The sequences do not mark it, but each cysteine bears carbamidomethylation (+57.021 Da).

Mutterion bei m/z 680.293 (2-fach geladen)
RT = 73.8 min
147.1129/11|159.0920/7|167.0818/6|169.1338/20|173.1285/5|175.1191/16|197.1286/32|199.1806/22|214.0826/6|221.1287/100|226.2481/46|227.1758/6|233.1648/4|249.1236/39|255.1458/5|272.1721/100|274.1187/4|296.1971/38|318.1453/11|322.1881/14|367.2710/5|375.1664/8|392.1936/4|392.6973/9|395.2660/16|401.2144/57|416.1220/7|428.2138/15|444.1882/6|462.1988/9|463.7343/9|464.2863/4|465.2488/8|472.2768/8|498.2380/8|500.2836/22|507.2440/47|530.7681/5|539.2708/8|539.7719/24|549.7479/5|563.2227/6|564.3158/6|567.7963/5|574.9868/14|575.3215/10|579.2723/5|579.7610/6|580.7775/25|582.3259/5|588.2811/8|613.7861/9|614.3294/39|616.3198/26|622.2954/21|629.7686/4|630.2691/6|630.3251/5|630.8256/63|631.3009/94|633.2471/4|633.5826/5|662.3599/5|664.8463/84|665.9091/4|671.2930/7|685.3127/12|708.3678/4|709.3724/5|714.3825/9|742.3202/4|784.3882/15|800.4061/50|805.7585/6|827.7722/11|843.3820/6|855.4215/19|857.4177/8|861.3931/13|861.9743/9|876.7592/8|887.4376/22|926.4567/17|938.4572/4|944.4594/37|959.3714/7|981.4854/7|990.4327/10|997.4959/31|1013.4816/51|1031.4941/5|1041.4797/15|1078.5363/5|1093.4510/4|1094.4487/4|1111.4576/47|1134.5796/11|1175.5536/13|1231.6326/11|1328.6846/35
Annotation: 175.1191 [y1 +R], 272.1721 [y2 +P], 401.2144 [y3 +E], 500.2836 [y4 +V], 614.3294 [y5 +N], 800.4061 [y6 +W], 887.4376 [y7 +S], 944.4594 [y8 +G], 1111.4576 [y9 +S[Phospho]], 629.7686 [y10²⁺ +F], 249.1236 [b2 +TF], 416.1220 [b3 +S[Phospho]], 959.3714 [b8], 255.1458 [y2-NH3], 392.1936 [y6-NH3²⁺], 926.4567 [y8-H2O], 1013.4816 [y9-H3PO4], 1093.4510 [y9-H2O], 507.2440 [y9-H3PO4²⁺], 580.7775 [y10-H3PO4²⁺], 318.1453 [b3-H3PO4], 375.1664 [b4-H3PO4], 462.1988 [b5-H3PO4], 861.3931 [b8-H3PO4], 990.4327 [b9-H3PO4], 221.1287 [a2], 631.3009 [p-H3PO4²⁺], 274.1187 [internal SW], 159.0920 [imm(W)], 1094.4487 [y9-H2O isotope]
Ranking:
- TFS[Phospho]GSWNVEPR - 99%
Modifications: phosphorylation on S3 | Intensity explained: 49% | Backbone bonds with an ion: 10 of 10
Likely interfering peptide: KPEDGSAVAAAPVVVPPPVEEAHPVEK [z=4] - 147.1129 [y1], 472.2768 [y4], 685.3127 [b7], 784.3882 [b8], 855.4215 [b9], 938.4572 [y8], 997.4959 [b11], 1134.5796 [y10], 1231.6326 [y11], 1328.6846 [y12]

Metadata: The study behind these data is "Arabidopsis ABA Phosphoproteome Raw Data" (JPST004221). In terms of species, the sample is from Arabidopsis thaliana. Experimental condition: strain: Col-0; genotype: wild type; material: shoot; treatment: abscisic acid (ABA); dose: 50 µM; time: 90 min; extract: phosphopeptide enrichment (HAMMOC). Peptides were produced with trypsin as the protease. Acquisition: HCD on Q Exactive.